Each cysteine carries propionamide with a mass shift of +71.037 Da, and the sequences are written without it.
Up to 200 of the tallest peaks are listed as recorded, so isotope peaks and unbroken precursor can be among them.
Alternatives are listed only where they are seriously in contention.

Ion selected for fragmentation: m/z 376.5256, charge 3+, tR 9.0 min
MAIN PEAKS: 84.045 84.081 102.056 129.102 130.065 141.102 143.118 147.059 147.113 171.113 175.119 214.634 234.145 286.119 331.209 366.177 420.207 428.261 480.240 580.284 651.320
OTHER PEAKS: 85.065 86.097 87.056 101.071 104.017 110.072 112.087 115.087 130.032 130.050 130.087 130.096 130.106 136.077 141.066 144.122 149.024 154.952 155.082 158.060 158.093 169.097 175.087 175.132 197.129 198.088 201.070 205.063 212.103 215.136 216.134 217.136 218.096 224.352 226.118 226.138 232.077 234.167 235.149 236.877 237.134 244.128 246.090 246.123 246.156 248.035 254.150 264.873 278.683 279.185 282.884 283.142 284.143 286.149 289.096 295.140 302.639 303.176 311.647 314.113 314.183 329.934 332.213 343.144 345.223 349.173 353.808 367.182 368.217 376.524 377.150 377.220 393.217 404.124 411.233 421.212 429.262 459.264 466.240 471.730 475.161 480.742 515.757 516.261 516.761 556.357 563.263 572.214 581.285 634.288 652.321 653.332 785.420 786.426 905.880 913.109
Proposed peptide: PACGGDKPGVR
Probability: 99%
Molecular formula: C46H78N16O15S; Share of listed intensity explained: 34%; Cleavages seen: 7 of 10; Species: Homo sapiens; Neutral mass: 1126.555 Da
Assignments: immonium K-NH3 (84.081), immonium R-NH3 (112.087), a2 (141.102), y1-NH3 (158.093), b2 (169.097), y1 (175.119), y4++ (214.634), y4++ isotope (215.136), int(PGV) (254.150), y5++ (278.683), int(CGG) (289.096), y3-NH3 (314.183), y3 (331.209), y3 isotope (332.213), b3 (343.144), prec+++ (376.524), y8++ (393.217), int(CGGD) (404.124), y4-NH3 (411.233), y4 (428.261), y4 isotope (429.262), y9-NH3++ (471.730), y9++ (480.240), y9++ isotope (480.742), y10++ (515.757), y10++ isotope (516.261), y10++ 2nd isotope (516.761), y5 (556.357), b6 (572.214), y8 (785.420), y8 isotope (786.426)

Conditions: The sample is from Homo sapiens. The sample: material: brain tissue, Brodmann area 39; extract: sarkosyl-insoluble fraction; clinical group: corticobasal degeneration. For digestion, trypsin was used. Mass spectrometer: Q Exactive HF. Fragmentation method: HCD.